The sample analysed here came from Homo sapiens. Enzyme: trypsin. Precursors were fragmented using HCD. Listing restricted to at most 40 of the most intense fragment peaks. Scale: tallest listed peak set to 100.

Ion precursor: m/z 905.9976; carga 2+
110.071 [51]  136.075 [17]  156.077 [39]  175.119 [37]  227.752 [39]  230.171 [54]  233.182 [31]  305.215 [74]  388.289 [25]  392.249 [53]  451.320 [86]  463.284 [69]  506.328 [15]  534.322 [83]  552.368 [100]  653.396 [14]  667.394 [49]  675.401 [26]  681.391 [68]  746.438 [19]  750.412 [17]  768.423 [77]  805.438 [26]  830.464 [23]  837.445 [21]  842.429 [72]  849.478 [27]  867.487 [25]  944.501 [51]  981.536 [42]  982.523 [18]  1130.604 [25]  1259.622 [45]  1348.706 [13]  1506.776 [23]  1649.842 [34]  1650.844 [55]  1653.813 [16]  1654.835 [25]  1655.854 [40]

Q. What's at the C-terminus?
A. It is lysine (K).

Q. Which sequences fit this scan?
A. (+304.21)-SAAFSVNYDTK(+304.21)
Confidence in the match: firm, 99%

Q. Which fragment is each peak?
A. 136.075 (imm(Y)) | 305.215 (whole tag) | 392.249 (b1) | 451.320 (y1) | 463.284 (b2) | 506.328 (a3) | 534.322 (b3) | 552.368 (y2) | 653.396 (a4) | 667.394 (y3) | 681.391 (b4) | 750.412 (b5-H2O) | 768.423 (b5) | 830.464 (y4) | 849.478 (b6-H2O) | 867.487 (b6) | 944.501 (y5) | 981.536 (b7) | 1130.604 (y7) | 1259.622 (b9) | 1348.706 (y9)

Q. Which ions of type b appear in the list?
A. b1, b2, b3, b4, b5, b6, b7 and b9.

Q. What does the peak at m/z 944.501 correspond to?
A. m/z 944.501 is due to y5, that is, the last 5 residues (NYDTK), charge 1+.

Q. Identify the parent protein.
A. Lysosome-associated membrane glycoprotein 1 (LAMP1, P11279), residues 47 to 57.